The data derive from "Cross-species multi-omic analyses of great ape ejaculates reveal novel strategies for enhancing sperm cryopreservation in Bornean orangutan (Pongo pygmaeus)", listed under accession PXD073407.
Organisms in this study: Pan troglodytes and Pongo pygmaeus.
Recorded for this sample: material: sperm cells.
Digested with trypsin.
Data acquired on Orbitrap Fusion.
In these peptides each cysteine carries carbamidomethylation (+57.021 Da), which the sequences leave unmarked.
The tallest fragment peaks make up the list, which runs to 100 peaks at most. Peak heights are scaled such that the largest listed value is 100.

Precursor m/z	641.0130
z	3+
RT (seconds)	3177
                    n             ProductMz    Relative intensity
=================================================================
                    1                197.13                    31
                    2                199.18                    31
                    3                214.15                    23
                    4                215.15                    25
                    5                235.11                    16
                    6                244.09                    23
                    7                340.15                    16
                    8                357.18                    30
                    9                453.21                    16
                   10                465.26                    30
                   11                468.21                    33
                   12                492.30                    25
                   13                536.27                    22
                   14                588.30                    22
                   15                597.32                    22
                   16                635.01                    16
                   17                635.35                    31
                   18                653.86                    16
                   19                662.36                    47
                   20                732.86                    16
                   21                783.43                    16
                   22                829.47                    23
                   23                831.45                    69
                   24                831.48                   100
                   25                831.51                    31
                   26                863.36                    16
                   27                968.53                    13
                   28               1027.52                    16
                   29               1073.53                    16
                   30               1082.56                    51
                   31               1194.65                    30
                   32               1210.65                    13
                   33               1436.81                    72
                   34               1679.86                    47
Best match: QLDQILQNHPEIVFAR (99%)
Modified residues: none | Molecular formula: C86H137N25O25 | Mass error: -2.4 ppm | Share of listed intensity explained: 64% | Backbone bonds with an ion: 9 of 15 | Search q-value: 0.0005 | Protein: Sodium/potassium-transporting ATPase subunit alpha (ATP1A4, A0A6D2X9T4) | Protein's organism: Pan troglodytes | Order taken from the database: Q1-L2, P10-I12, V13-R16
Fragment matches:
m/z 214.15: a2
m/z 340.15: b3-NH3
m/z 357.18: b3
m/z 468.21: b4-NH3
m/z 492.30: y4
m/z 597.32: y10-NH3²⁺
m/z 635.01: precursor-H2O³⁺
m/z 635.35: precursor-NH3³⁺
m/z 653.86: y11-NH3²⁺
m/z 662.36: y11²⁺
m/z 831.45: y14-H2O²⁺
m/z 831.48: y7
m/z 968.53: y8
m/z 1073.53: b9-NH3
m/z 1082.56: y9
m/z 1210.65: y10
m/z 1436.81: y12
m/z 1679.86: y14